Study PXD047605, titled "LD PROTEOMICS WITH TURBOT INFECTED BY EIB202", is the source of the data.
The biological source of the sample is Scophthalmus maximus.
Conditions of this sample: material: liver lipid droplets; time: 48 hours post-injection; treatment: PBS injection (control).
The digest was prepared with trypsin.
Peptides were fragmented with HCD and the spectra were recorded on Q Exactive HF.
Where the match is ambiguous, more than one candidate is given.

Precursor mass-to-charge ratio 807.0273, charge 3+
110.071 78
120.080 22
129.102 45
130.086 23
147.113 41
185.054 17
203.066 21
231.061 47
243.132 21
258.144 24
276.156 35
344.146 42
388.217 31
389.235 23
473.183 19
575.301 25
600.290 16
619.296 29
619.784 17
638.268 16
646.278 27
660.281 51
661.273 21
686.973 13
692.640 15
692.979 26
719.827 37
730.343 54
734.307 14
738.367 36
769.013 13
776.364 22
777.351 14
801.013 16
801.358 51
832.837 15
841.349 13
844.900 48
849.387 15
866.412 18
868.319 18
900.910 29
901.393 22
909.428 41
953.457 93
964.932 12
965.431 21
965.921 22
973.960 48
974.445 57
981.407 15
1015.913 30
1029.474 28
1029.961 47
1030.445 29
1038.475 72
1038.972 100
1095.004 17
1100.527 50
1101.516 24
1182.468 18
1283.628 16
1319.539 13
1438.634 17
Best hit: DDIEEEHLSNHFSQYGEIEK - 0.99
PTMs: none
Elemental formula: C104H151N27O40
Calculated mass: 2418.0612 Da
Mass error: -0.5 ppm
Share of listed intensity explained: 81%
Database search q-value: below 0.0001
Neutral mass: 2418.060 Da
Order not fixed by the main ion series: S9-N10, G16-E17
Peak labels: 147.113 y1, 276.156 y2, 389.235 y3, 575.301 y5, 738.367 y6, 866.412 y7, 953.457 y8, 1100.527 y9, 619.296 y10++, 1438.634 y12, 719.827 y12++, 776.364 y13++, 844.900 y14++, 909.428 y15++, 973.960 y16++, 1038.475 y17++, 692.640 y17+++, 1095.004 y18++, 730.343 y18+++, 231.061 b2, 344.146 b3, 473.183 b4, 868.319 b7, 981.407 b8, 1182.468 b10, 1319.539 b11, 660.281 b11++, 841.349 b14++, 1015.913 b17++, 129.102 y1-H2O, 130.086 y1-NH3, 258.144 y2-H2O, 849.387 y7-NH3, 900.910 y15-NH3++, 964.932 y16-H2O++, 965.431 y16-NH3++, 1029.474 y17-H2O++, 1029.961 y17-NH3++, 832.837 b14-NH3++, 203.066 a2, 801.013 parent-H2O+++, 801.358 parent-NH3+++, 243.132 internal IE, 110.071 imm H, 120.080 imm F, 692.979 y17+++ M+1, 1038.972 y17++ M+1